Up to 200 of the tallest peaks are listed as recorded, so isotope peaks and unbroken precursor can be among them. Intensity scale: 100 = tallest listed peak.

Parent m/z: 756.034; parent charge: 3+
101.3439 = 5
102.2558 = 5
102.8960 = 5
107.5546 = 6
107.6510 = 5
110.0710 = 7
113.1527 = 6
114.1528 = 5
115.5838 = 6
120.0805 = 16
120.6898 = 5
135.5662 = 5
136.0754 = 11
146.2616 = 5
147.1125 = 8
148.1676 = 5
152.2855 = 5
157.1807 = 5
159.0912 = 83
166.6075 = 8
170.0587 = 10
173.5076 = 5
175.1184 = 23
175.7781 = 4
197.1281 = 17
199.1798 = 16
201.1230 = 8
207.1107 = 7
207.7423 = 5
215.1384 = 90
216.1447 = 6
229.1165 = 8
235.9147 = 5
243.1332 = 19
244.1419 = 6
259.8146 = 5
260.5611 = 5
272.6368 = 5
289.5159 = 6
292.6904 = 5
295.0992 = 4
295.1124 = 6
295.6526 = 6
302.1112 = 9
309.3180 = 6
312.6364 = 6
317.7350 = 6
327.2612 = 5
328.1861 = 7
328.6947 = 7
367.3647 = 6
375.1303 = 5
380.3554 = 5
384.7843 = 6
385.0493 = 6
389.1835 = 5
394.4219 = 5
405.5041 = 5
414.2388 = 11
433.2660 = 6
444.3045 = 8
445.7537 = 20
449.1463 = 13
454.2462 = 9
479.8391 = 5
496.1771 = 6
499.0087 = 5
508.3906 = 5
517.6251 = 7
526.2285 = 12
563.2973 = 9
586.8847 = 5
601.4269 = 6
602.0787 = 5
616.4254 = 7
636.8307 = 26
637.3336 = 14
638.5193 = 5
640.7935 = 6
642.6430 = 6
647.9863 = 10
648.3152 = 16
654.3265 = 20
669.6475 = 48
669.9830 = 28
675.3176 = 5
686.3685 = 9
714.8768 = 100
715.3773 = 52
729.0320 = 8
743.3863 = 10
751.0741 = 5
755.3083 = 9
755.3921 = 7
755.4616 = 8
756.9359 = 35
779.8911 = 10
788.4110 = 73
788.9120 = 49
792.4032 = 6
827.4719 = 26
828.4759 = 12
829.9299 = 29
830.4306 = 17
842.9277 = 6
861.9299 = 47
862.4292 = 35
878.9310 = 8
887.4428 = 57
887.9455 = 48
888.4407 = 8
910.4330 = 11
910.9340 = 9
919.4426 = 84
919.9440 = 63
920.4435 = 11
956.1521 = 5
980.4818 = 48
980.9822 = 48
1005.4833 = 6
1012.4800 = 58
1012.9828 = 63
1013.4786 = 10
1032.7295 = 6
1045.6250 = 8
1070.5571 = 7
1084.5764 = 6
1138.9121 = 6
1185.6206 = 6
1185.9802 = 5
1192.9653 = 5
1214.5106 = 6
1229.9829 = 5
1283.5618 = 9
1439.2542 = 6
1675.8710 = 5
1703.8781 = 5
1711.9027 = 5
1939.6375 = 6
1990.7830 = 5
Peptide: EIWDM[Oxidation]FGVFFANHPDLRR (confident, 99%)
PTMs: oxidation on M5
Share of listed intensity explained: 63%
Bond coverage: 12 of 17
Protein: NADH dehydrogenase [ubiquinone] iron-sulfur protein 3, mitochondrial (NDUFS3, O75489)
Protein positions: 169-186
Species: Homo sapiens
Stretches of unproven order: E1-I2, F10-A11, N12-H13, P14-D15, L16-R17
Ion assignments: immonium H = 110.0710, immonium F = 120.0805, immonium W = 159.0912, y1 = 175.1184, internal-DL-CO = 201.1230, a2 = 215.1384, internal-DL = 229.1165, b2 = 243.1332, internal-M[Oxidation]F = 295.1124, internal-WD = 302.1112, y5++ = 328.6947, y3 = 444.3045, internal-WDM[Oxidation] = 449.1463, y7++ = 454.2462, b4-H2O = 526.2285, y9++ = 563.2973, y10++ = 636.8307, y10++ 13C = 637.3336, y11++ = 686.3685, y12++ = 714.8768, y12++ 13C = 715.3773, y13-NH3++ = 779.8911, y13++ = 788.4110, y13++ 13C = 788.9120, y14-CH4SO++ = 829.9299, y14-CH4SO++ 13C = 830.4306, y14++ = 861.9299, y14++ 13C = 862.4292, y15-CH4SO++ = 887.4428, y15-CH4SO++ 13C = 887.9455, y15-CH4SO++ 13C2 = 888.4407, y15-H2O++ = 910.4330, y15-H2O++ 13C = 910.9340, y15++ = 919.4426, y15++ 13C = 919.9440, y15++ 13C2 = 920.4435, y16-CH4SO++ = 980.4818, y16-CH4SO++ 13C = 980.9822, y16++ = 1012.4800, y16++ 13C = 1012.9828, y16++ 13C2 = 1013.4786

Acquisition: Taxonomy: Homo sapiens. Digestion enzyme: trypsin. Peptides were fragmented with HCD.